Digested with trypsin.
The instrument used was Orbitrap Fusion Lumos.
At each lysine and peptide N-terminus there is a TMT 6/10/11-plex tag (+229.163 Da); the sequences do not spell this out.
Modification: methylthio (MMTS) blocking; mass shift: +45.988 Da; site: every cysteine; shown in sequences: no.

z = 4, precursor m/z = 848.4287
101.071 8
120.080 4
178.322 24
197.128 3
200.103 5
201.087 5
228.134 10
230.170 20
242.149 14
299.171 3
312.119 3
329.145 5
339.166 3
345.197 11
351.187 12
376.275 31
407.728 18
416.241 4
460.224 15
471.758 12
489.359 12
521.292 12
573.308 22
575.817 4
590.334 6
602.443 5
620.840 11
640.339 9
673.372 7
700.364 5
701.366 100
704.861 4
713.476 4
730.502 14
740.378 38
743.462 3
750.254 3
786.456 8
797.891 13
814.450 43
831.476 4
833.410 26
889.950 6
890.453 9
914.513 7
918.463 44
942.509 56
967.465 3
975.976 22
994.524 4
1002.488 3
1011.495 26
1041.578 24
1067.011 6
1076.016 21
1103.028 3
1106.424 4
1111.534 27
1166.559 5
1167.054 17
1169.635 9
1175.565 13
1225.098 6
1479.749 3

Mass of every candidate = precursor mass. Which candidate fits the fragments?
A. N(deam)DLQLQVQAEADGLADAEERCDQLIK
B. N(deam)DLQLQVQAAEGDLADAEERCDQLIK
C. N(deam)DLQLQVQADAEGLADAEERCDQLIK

Choice A, N(deam)DLQLQVQAEADGLADAEERCDQLIK. Tally of matched b and y ions: 28 for A, 26 for B and 26 for C.

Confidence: secure, 99%
Annotated peaks:
mz,ion
101.071,imm Q
200.103,int QA
201.087,int AE
228.134,int QV
230.170,cleaved tag
242.149,int LQ
299.171,int VQA
329.145,int QAE
345.197,b(1)
376.275,y(1)
460.224,b(2)
489.359,y(2)
573.308,b(3)
575.817,y(7)^2
602.443,y(3)
640.339,y(8)^2
673.372,a(4)
701.366,b(4)
704.861,y(9)^2
713.476,y(4)-NH3
730.502,y(4)
740.378,y(10)^2
786.456,a(5)
797.891,y(11)^2
814.450,b(5)
833.410,y(12)^2
889.950,y(13)^2
890.453,y(13)^2 13C
914.513,a(6)
918.463,y(14)^2
942.509,b(6)
967.465,y(15)-NH3^2
975.976,y(15)^2
994.524,y(6)
1002.488,y(16)-H2O^2
1011.495,y(16)^2
1041.578,b(7)
1067.011,y(17)-H2O^2
1076.016,y(17)^2
1103.028,y(18)-NH3^2
1111.534,y(18)^2
1166.559,y(19)-H2O^2
1167.054,y(19)-NH3^2
1169.635,b(8)
1175.565,y(19)^2
1225.098,y(20)^2
1479.749,y(10)